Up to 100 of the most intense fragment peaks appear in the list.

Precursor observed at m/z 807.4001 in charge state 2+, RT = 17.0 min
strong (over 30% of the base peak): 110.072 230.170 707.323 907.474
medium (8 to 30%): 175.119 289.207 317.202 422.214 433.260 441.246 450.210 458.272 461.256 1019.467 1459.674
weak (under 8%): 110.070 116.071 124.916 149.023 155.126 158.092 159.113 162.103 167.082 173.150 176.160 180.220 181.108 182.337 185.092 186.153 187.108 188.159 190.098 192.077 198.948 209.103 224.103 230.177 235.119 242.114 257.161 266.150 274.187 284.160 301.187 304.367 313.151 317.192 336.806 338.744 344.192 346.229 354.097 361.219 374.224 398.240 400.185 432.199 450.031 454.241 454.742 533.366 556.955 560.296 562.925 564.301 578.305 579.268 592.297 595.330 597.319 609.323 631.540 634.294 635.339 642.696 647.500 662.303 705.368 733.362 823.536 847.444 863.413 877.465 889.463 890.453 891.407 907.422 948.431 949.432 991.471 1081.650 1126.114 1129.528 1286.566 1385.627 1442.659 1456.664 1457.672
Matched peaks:
110.072 imm. H
158.092 y1-NH3
159.113 SV-CO internal
167.082 PS-H2O internal
175.119 y1
181.108 AH-CO internal
185.092 PS internal
187.108 SV internal
209.103 AH internal
224.103 PSG-H2O internal
230.170 tag ion
235.119 HP internal
242.114 PSG internal
257.161 y2-NH3
266.150 PSV-H2O internal
274.187 y2
284.160 PSV internal
289.207 a1
313.151 PSGA internal
317.202 b1
344.192 y3-NH3
346.229 a2
361.219 y3
374.224 b2
433.260 a3
441.246 y4-NH3
450.210 PSGAH internal
454.241 y9^2
458.272 y4
461.256 b3
564.301 a4
578.305 y5-NH3
592.297 b4
595.330 y5
707.323 b5
863.413 a7
889.463 y9-H2O
890.453 y9-NH3
891.407 b7
907.474 y9
948.431 b8
991.471 a9
1019.467 b9
Best match: [TMT6plex]-SGSMDPSGAHPSVR (confident)
Modifications: a TMT 6/10/11-plex tag on the N-terminus
Elemental formula: C63[13C]4H109N20[15N]O23S
Calculated monoisotopic mass: 1612.7830 Da
Mass error: +1.6 ppm
Backbone bonds with an ion: 12 of 13
Precursor neutral mass: 1612.786 Da
Stretches of unproven order: P6-S7

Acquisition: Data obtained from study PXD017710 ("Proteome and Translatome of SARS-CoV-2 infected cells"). Derived from Homo sapiens. Recorded for this sample: run type: fraction series; material: cells; fraction: 7. The proteins had been digested by trypsin. Mass spectrometer Q Exactive HF, fragmentation HCD.